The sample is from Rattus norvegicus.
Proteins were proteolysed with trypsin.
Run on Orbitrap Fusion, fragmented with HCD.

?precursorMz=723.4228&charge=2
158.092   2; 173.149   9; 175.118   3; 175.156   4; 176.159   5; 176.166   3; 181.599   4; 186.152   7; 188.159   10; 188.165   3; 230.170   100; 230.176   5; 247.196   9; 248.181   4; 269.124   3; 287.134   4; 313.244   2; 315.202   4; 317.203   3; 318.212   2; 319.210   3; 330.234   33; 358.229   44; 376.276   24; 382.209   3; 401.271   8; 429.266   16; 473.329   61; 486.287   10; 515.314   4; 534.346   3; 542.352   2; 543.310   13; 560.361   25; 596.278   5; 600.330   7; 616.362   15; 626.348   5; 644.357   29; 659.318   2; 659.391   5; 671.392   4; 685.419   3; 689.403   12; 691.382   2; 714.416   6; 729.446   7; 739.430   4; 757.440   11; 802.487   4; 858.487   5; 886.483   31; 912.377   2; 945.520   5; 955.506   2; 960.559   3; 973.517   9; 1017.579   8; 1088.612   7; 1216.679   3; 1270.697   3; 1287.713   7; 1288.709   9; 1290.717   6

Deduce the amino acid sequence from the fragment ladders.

The precursor has m/z 723.4228 and charge 2+, which gives a neutral mass of 1444.831 Da.

y series from the C-terminal end, starting value H2O + H+ (19.018):
y1 376.276: +357.258 = K(+229.16)
y2 473.329: +97.053 = P
y3 560.361: +87.032 = S
y4 689.403: +129.042 = E
y5 802.487: +113.084 = L/I
y7 960.559: +158.072 = a gap that fits A + S, or G + T (order open)
y8 1017.579: +57.020 = G
y9 1088.612: +71.033 = A
What is left from the last y ion to MH+: 357.23 = Q with the terminal +229.16

From the N-terminus, the b series, with one proton (1.007) as its origin:
b1 358.229: +357.222 = Q with the terminal +229.16
b2 429.266: +71.037 = A
b3 486.287: +57.021 = G
b4 543.310: +57.023 = G
b5 644.357: +101.047 = T
b6 757.440: +113.083 = L/I
b7 886.483: +129.043 = E
b8 973.517: +87.034 = S
Delta (MH+ - H2O - last b): 454.31 = a gap that fits K(+229.16) + P (order open)

It matches (tmt)-QAGGTIESPK(tmt), which is 1444.829 Da by calculation. The mass differences alone cannot distinguish L from I.

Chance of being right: 0.99
Fragment assignments: whole tag at 230.170; int. AGGT at 287.134; a1 at 330.234; b1 at 358.229; y1 at 376.276; a2 at 401.271; b2 at 429.266; y2 at 473.329; b3 at 486.287; a4 at 515.314; y3-H2O at 542.352; b4 at 543.310; y3 at 560.361; a5 at 616.362; b5-H2O at 626.348; b5 at 644.357; y4-H2O at 671.392; y4 at 689.403; precursor-H2O^2 at 714.416; a6 at 729.446; b6-H2O at 739.430; b6 at 757.440; y5 at 802.487; a7 at 858.487; b7 at 886.483; a8 at 945.520; b8-H2O at 955.506; y7 at 960.559; b8 at 973.517; y8 at 1017.579; y9 at 1088.612